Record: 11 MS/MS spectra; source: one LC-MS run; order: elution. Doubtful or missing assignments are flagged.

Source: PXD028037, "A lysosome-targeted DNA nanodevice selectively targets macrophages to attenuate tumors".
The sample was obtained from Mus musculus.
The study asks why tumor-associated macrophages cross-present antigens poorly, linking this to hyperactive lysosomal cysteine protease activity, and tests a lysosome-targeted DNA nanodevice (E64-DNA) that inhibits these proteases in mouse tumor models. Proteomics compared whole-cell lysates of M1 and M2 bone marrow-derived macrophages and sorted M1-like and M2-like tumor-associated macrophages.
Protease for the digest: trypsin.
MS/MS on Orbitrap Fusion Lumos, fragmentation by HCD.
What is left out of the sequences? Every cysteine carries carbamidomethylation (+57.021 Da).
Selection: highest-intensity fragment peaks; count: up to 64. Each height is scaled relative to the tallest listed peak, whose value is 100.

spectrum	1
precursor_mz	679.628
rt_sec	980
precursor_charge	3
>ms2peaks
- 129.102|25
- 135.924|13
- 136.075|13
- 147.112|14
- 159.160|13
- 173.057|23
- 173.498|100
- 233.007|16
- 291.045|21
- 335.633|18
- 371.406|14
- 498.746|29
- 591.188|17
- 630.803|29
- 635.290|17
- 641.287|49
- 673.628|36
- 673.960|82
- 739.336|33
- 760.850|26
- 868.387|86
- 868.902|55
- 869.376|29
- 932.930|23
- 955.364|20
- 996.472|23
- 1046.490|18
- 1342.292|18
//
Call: DGESEKEHEKEGEEGYGK
ID confidence: 0.90
Alternatives: nothing close
Species: Mus musculus; Neutral mass: 2035.862 Da
Ions assigned:
m/z 129.102: y1-H2O
m/z 136.075: imm. Y
m/z 147.112: y1
m/z 173.057: b2
m/z 498.746: y9(2+)
m/z 641.287: y17(3+)
m/z 673.628: precursor-H2O(3+)
m/z 673.960: precursor-NH3(3+)
m/z 739.336: y7
m/z 868.387: y15(2+)
m/z 932.930: y16(2+)
m/z 996.472: y9

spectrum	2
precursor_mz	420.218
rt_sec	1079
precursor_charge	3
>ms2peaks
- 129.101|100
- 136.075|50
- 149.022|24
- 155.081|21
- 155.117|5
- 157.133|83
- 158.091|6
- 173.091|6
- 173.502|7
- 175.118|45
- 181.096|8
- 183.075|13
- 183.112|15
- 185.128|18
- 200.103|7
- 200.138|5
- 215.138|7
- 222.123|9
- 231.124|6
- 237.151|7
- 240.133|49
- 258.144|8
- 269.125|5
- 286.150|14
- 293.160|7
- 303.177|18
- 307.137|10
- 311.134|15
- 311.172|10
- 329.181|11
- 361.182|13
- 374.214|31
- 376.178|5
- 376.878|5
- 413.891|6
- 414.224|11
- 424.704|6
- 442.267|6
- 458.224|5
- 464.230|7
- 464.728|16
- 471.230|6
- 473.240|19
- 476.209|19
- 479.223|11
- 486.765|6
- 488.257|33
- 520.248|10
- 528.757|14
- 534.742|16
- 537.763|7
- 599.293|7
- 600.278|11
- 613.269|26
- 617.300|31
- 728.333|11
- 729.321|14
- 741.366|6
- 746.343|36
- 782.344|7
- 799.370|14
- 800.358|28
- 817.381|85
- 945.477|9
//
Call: ALEKAEENAQR
ID confidence: 0.99
Alternatives: nothing close
Species: Mus musculus; Neutral mass: 1257.632 Da
Ions assigned:
m/z 157.133: a2
m/z 158.091: y1-NH3
m/z 175.118: y1
m/z 185.128: b2
m/z 200.103: AQ internal
m/z 200.138: KA internal
m/z 240.133: EK-H2O internal
m/z 258.144: EK internal
m/z 286.150: y2-NH3
m/z 303.177: y2
m/z 311.172: EKA-H2O internal
m/z 329.181: EKA internal
m/z 374.214: y3
m/z 442.267: b4
m/z 458.224: EKAE internal
m/z 464.230: y8-H2O(2+)
m/z 464.728: y8-NH3(2+)
m/z 471.230: y4-NH3
m/z 473.240: y8(2+)
m/z 488.257: y4
m/z 528.757: y9-H2O(2+)
m/z 537.763: y9(2+)
m/z 599.293: y5-H2O
m/z 600.278: y5-NH3
m/z 617.300: y5
m/z 728.333: y6-H2O
m/z 729.321: y6-NH3
m/z 746.343: y6
m/z 799.370: y7-H2O
m/z 800.358: y7-NH3
m/z 817.381: y7
m/z 945.477: y8

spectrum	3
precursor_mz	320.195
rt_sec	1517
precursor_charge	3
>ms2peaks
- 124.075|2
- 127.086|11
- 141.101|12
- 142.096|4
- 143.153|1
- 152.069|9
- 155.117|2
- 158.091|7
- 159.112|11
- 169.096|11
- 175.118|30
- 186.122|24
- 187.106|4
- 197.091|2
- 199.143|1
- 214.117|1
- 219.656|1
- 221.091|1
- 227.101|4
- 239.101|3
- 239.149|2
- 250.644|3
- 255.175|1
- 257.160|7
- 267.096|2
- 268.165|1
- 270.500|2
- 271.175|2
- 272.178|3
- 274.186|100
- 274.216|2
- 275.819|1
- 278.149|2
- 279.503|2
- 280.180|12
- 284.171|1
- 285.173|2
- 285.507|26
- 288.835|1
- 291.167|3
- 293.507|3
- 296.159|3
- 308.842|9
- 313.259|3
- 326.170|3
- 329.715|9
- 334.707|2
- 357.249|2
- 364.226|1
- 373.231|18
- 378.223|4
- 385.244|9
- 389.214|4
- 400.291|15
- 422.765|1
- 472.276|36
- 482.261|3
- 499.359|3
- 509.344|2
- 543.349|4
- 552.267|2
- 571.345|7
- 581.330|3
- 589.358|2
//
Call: IAVGTAATVR
ID confidence: 0.35
Alternatives: nothing close
Neutral mass: 957.563 Da
Ions assigned:
m/z 158.091: y1-NH3
m/z 175.118: y1
m/z 250.644: y5-NH3(2+)
m/z 257.160: y2-NH3
m/z 274.186: y2

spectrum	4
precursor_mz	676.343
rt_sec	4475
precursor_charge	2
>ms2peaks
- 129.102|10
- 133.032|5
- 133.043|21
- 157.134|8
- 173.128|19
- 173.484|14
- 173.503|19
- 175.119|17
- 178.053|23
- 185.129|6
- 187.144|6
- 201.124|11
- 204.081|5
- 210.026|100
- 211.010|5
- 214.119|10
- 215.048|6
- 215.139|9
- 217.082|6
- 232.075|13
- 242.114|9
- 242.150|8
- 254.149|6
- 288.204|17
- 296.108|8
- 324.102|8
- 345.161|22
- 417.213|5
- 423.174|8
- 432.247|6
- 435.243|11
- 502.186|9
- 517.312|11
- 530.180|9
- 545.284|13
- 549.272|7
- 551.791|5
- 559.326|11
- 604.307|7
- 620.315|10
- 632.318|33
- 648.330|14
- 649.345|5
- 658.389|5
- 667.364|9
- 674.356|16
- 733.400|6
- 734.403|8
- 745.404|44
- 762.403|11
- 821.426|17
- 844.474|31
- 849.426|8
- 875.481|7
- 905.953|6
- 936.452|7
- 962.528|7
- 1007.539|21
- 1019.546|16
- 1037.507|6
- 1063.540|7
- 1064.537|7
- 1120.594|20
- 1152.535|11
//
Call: ALCYVISGQGQR
ID confidence: 0.99
Alternatives: nothing close
Species: Mus musculus; Neutral mass: 1350.671 Da
Ions assigned:
m/z 133.043: imm. C(cam)
m/z 157.134: a2
m/z 175.119: y1
m/z 185.129: b2
m/z 345.161: b3
m/z 423.174: CYV internal
m/z 545.284: y5
m/z 632.318: y6
m/z 745.404: y7
m/z 844.474: y8
m/z 1007.539: y9

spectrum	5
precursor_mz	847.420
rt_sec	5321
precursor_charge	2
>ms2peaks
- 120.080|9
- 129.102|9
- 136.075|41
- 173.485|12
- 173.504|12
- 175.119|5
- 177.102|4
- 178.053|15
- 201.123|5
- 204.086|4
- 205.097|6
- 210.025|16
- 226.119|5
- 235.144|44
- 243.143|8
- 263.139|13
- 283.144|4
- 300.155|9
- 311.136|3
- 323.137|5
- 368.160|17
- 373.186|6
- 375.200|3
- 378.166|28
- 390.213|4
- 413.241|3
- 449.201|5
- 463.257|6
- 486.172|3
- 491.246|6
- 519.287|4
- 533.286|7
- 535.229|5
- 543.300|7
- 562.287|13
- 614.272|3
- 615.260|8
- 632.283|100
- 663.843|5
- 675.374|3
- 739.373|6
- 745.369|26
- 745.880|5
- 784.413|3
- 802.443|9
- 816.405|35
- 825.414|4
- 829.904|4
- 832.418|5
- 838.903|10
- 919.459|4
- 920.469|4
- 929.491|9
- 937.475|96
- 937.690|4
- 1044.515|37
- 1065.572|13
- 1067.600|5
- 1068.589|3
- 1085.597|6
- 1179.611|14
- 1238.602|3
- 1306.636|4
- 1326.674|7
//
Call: GFYFNKPTGYGSSIR
ID confidence: 0.99
Alternatives: nothing close
Species: Mus musculus; Neutral mass: 1692.825 Da
Ions assigned:
m/z 120.080: imm. F
m/z 136.075: imm. Y
m/z 175.119: y1
m/z 177.102: a2
m/z 205.097: b2
m/z 368.160: b3
m/z 390.213: FNK internal
m/z 519.287: y5
m/z 533.286: y10(2+)
m/z 663.843: y12(2+)
m/z 739.373: y7
m/z 745.369: y13(2+)
m/z 838.903: precursor-NH3(2+)
m/z 919.459: y9-H2O
m/z 920.469: y9-H2O 13C
m/z 937.475: y9
m/z 1065.572: y10
m/z 1179.611: y11
m/z 1326.674: y12

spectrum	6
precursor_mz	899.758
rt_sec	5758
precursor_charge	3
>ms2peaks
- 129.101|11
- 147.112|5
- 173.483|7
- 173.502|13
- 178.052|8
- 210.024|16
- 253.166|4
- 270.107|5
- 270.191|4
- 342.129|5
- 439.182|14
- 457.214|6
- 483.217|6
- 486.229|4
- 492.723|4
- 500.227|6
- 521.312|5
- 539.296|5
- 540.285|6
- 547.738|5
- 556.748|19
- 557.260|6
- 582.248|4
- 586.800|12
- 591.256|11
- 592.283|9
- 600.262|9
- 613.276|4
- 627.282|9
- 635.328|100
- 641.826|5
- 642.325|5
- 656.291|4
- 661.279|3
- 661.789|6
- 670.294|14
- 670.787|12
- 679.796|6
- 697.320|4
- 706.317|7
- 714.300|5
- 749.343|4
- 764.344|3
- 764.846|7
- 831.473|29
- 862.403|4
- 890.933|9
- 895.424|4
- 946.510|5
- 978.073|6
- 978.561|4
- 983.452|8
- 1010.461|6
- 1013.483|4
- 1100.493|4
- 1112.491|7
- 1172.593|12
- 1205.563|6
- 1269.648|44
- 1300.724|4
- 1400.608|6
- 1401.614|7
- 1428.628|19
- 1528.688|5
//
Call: AGDGRPCPTAESASAPPEDPNVNFLK
ID confidence: 0.90
Alternatives: nothing close
Species: Mus musculus; Neutral mass: 2696.252 Da
Ions assigned:
m/z 129.101: y1-H2O
m/z 147.112: y1
m/z 342.129: PED internal
m/z 439.182: PPED internal
m/z 457.214: b5
m/z 483.217: b10-H2O(2+)
m/z 521.312: y4
m/z 547.738: b11-H2O(2+)
m/z 556.748: b11(2+)
m/z 557.260: PTAESA internal
m/z 586.800: y10(2+)
m/z 591.256: b12-H2O(2+)
m/z 600.262: b12(2+)
m/z 635.328: y11(2+)
m/z 670.294: b14-H2O(2+)
m/z 670.787: b14-NH3(2+)
m/z 714.300: b7
m/z 831.473: y7
m/z 946.510: y8
m/z 983.452: b10
m/z 1112.491: b11
m/z 1172.593: y10
m/z 1269.648: y11
m/z 1428.628: b15

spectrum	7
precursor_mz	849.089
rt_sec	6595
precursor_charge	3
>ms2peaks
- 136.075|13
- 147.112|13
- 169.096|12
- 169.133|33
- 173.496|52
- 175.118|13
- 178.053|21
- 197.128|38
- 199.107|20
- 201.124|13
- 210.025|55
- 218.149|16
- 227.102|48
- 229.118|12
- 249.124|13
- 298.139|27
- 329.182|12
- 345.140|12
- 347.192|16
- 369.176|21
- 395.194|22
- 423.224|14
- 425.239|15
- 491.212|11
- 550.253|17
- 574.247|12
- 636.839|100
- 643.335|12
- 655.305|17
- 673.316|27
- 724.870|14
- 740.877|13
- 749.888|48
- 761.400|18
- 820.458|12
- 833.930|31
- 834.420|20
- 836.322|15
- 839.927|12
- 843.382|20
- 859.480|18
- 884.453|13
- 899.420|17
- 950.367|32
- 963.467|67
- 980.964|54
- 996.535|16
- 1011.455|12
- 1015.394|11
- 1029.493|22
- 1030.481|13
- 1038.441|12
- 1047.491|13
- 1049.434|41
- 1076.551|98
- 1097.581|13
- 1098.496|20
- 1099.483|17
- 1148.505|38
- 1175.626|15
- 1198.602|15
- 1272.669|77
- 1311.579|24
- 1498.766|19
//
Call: SSTSQTVSTPAPEPVIDSTEAIEAK
ID confidence: 0.99
Alternatives: nothing close
Species: Mus musculus; Neutral mass: 2544.245 Da
Ions assigned:
m/z 147.112: y1
m/z 169.096: PA internal
m/z 169.133: PV-CO internal
m/z 197.128: PV internal
m/z 199.107: TP internal
m/z 201.124: y2-NH3
m/z 218.149: y2
m/z 227.102: PE internal
m/z 229.118: ID internal
m/z 298.139: APE internal
m/z 329.182: y3-H2O
m/z 345.140: b4-H2O
m/z 347.192: y3
m/z 395.194: PAPE internal
m/z 423.224: PEPV internal
m/z 425.239: PVID internal
m/z 491.212: b5
m/z 574.247: b6-H2O
m/z 636.839: y12(2+)
m/z 643.335: y6-NH3
m/z 673.316: b7-H2O
m/z 740.877: y14-H2O(2+)
m/z 749.888: y14(2+)
m/z 761.400: y7
m/z 833.930: y16(2+)
m/z 884.453: y17(2+)
m/z 963.467: y9
m/z 1029.493: b11-H2O
m/z 1030.481: b11-NH3
m/z 1047.491: b11
m/z 1076.551: y10
m/z 1175.626: y11
m/z 1272.669: y12
m/z 1498.766: y14

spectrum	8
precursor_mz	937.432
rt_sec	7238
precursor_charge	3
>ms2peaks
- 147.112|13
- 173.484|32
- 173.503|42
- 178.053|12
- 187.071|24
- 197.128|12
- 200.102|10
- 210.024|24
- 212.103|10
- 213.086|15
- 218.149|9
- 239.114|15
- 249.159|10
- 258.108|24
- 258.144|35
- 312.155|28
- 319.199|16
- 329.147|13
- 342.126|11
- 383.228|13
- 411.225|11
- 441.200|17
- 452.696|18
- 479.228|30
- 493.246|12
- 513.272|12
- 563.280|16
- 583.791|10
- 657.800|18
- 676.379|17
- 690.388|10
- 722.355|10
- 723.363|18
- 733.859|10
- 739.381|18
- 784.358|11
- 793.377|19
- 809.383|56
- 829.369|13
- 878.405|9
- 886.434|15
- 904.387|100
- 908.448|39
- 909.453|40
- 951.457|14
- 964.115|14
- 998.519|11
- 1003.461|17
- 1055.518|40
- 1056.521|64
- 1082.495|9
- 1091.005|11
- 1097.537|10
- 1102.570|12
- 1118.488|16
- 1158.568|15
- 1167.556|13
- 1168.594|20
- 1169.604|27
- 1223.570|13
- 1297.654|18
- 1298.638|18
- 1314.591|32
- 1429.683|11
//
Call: AEQLASGGDLNPDVEPVDVPEDEMAGR
ID confidence: 0.90
Alternatives: nothing close
Neutral mass: 2809.274 Da
Ions assigned:
m/z 329.147: b3
m/z 452.696: y8(2+)
m/z 513.272: b5
m/z 657.800: y12(2+)
m/z 829.369: b9
m/z 904.387: y8
m/z 1003.461: y9
m/z 1118.488: y10
m/z 1314.591: y12
Likely also present: GEAGEMELFVSTQNTMK/2 at m/z 936.43, with y1 147.112, b2 187.071, b3 258.108, y4 493.246, y6 722.355, y7 809.383, y8 908.448, y9 1055.518, y11 1297.654

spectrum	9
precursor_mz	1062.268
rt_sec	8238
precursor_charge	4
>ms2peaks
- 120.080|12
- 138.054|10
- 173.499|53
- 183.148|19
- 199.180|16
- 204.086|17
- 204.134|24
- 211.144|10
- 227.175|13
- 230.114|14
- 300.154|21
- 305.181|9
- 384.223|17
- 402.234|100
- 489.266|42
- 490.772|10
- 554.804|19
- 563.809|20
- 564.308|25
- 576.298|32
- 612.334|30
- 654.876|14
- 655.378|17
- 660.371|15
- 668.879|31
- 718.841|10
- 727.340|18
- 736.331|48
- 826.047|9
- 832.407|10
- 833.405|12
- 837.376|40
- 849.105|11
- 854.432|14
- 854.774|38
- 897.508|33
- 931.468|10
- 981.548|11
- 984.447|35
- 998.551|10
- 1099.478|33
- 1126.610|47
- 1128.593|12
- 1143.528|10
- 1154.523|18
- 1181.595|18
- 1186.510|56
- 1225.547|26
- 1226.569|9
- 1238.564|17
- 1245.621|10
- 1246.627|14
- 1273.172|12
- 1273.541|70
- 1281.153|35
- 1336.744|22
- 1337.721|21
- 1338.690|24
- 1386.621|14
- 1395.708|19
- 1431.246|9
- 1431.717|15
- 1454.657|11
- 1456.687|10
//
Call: LLEKNEGITQPLPDSPKPMGTDQAIDALSSDFTCSSPTGK
ID confidence: 0.99
Alternatives: nothing close
Species: Mus musculus; Neutral mass: 4245.043 Da
Ions assigned:
m/z 120.080: imm. F
m/z 183.148: PL-CO internal
m/z 199.180: a2
m/z 204.134: y2
m/z 211.144: PL internal
m/z 227.175: b2
m/z 230.114: TQ internal
m/z 300.154: EGI internal
m/z 305.181: y3
m/z 384.223: y4-H2O
m/z 402.234: y4
m/z 489.266: y5
m/z 490.772: b9-H2O(2+)
m/z 554.804: b10-H2O(2+)
m/z 563.809: b10(2+)
m/z 564.308: b10(2+) 13C
m/z 576.298: y6
m/z 612.334: b11(2+)
m/z 660.371: b12-NH3(2+)
m/z 668.879: b12(2+)
m/z 736.331: y7
m/z 837.376: y8
m/z 854.432: b24(3+)
m/z 854.774: b24(3+) 13C
m/z 897.508: b8
m/z 984.447: y9
m/z 998.551: b9
m/z 1099.478: y10
m/z 1126.610: b10
m/z 1181.595: b22(2+)
m/z 1186.510: y11
m/z 1245.621: b23(2+)
m/z 1273.541: y12
m/z 1281.153: b24(2+)
m/z 1336.744: b12
m/z 1386.621: y13

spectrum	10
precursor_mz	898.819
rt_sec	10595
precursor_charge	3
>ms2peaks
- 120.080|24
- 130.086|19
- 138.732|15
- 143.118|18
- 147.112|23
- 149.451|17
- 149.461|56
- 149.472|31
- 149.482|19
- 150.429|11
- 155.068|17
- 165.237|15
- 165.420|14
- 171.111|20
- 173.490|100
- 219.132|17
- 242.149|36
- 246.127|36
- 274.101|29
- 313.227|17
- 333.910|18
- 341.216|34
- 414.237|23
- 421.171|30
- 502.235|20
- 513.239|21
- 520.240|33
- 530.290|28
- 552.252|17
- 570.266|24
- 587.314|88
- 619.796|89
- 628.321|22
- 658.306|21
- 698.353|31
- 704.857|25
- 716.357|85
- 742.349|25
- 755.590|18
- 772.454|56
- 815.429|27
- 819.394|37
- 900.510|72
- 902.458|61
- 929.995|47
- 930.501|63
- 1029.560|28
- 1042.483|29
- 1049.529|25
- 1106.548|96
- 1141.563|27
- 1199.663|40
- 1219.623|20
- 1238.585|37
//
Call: CLPLEETQAVLQLGIEGAPQSLSIK
ID confidence: 0.90
Alternatives: nothing close
Species: Mus musculus; Neutral mass: 2693.435 Da
Ions assigned:
m/z 130.086: y1-NH3
m/z 147.112: y1
m/z 246.127: a2
m/z 742.349: b6
m/z 772.454: y7
m/z 900.510: y9
m/z 1029.560: y10
m/z 1042.483: b9
m/z 1141.563: b10
m/z 1199.663: y12
Likely also present: SADFVVEAIGDDVGTLGFSVEGPSQAK/3 at m/z 899.11, with b3 274.101, b4 421.171, b5 520.240, y5 530.290, y6 587.314, y7 716.357, y8 815.429, y9 902.458, y10 1049.529, y11 1106.548, y12 1219.623

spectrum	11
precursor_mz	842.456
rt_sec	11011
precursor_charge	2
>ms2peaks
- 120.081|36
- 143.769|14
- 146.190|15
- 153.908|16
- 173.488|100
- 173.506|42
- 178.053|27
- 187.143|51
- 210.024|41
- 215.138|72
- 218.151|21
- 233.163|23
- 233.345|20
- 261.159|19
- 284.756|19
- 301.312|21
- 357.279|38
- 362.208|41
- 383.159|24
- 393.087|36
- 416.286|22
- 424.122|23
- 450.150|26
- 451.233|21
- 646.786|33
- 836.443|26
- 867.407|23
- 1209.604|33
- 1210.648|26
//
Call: TLFLELMEQYVVAK
ID confidence: 0.90
Alternatives: nothing close
Neutral mass: 1682.897 Da
Ions assigned:
m/z 120.081: imm. F
m/z 187.143: a2
m/z 215.138: b2
m/z 218.151: y2
m/z 362.208: b3
m/z 416.286: y4
m/z 836.443: y7
m/z 1209.604: y10